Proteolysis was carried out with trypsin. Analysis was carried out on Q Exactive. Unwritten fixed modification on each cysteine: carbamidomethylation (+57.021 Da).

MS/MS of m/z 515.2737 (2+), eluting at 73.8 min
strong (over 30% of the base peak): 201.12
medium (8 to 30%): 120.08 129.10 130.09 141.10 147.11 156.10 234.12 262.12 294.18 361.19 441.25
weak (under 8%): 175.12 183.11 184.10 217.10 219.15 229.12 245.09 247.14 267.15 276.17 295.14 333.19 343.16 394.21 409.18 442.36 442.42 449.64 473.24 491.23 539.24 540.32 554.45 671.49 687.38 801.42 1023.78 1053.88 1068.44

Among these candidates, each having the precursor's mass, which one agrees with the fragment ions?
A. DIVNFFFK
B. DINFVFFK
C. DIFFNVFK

Answer: B
b and y ion matches: 5 for A, 8 for B and 4 for C.

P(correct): 0.99
Ions assigned:
- F immonium, 120.08
- y1-H2O, 129.10
- y1-NH3, 130.09
- y1, 147.11
- a2, 201.12
- internal-FV-CO, 219.15
- b2, 229.12
- internal-NF-CO, 234.12
- internal-FV, 247.14
- internal-NF, 262.12
- internal-FF-CO, 267.15
- y2-H2O, 276.17
- y2, 294.18
- internal-FF, 295.14
- b3, 343.16
- internal-NFV, 361.19
- internal-FVF, 394.21
- y3, 441.25
- y4, 540.32
- y5, 687.38
- y6, 801.42